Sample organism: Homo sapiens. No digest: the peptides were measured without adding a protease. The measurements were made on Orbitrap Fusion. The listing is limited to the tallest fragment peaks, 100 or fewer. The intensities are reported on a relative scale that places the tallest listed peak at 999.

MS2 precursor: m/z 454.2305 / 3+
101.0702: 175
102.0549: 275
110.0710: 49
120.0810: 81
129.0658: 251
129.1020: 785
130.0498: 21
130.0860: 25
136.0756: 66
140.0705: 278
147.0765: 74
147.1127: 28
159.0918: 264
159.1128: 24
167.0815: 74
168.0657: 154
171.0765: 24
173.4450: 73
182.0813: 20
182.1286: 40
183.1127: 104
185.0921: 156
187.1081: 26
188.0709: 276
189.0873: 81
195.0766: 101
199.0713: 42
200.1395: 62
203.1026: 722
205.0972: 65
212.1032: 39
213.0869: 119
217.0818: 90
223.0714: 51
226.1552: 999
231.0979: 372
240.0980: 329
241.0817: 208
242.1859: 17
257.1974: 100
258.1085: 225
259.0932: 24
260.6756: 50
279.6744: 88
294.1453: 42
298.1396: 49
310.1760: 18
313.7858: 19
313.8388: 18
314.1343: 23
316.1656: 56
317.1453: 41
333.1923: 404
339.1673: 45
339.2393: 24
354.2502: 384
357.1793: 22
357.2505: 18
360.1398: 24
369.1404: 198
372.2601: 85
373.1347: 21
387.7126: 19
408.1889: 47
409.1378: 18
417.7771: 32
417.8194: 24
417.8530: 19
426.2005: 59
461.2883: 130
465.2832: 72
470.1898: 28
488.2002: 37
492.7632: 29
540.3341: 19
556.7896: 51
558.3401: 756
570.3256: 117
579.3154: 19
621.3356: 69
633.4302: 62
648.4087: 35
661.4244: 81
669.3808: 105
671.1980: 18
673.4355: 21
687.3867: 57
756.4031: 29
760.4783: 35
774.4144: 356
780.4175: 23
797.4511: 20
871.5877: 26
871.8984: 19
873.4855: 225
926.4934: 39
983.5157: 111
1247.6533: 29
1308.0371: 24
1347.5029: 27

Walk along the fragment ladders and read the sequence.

The precursor ion (m/z 454.2305, charge 3+) has a neutral mass of 1359.670 Da.

y ladder from the C-terminus, baseline water + proton = 19.018:
y1 205.0972: +186.0794 = W
y2 333.1923: +128.0951 = K
y3 461.2883: +128.0960 = K
y4 558.3401: +97.0518 = P
y5 687.3867: +129.0466 = E
y6 774.4144: +87.0277 = S
y7 873.4855: +99.0711 = V
Mass difference, last y ion to MH+: 487.19 = residues not identified by this step

From the N-terminus, the b series, with one proton (1.007) as its origin:
b2 231.0979: +230.0906 = a gap that could be E + T, or M + V
b3 360.1398: +129.0419 = E
b4 488.2002: +128.0604 = Q

Result: (230.0906 Da)EQVSEPKKW, incomplete where a mass is shown.

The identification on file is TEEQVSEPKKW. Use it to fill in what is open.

230.0906 Da is TE, whose residues add up to 230.090.
Total: 1359.667 Da calculated, 1359.670 Da from the precursor.

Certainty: confident
Fragment annotation:
  101.0702 immonium Q
  102.0549 immonium E
  159.0918 immonium W
  203.1026 a2
  205.0972 y1
  213.0869 b2-H2O
  231.0979 b2
  279.6744 y4 2+
  314.1343 internal SEP
  316.1656 y2-NH3
  333.1923 y2
  339.1673 internal EQV-H2O
  354.2502 internal PKK
  357.1793 internal EQV
  360.1398 b3
  387.7126 y6 2+
  461.2883 y3
  470.1898 b4-H2O
  488.2002 b4
  492.7632 y8-NH3 2+
  540.3341 y4-H2O
  556.7896 y9-H2O 2+
  558.3401 y4
  669.3808 y5-H2O
  687.3867 y5
  756.4031 y6-H2O
  774.4144 y6
  873.4855 y7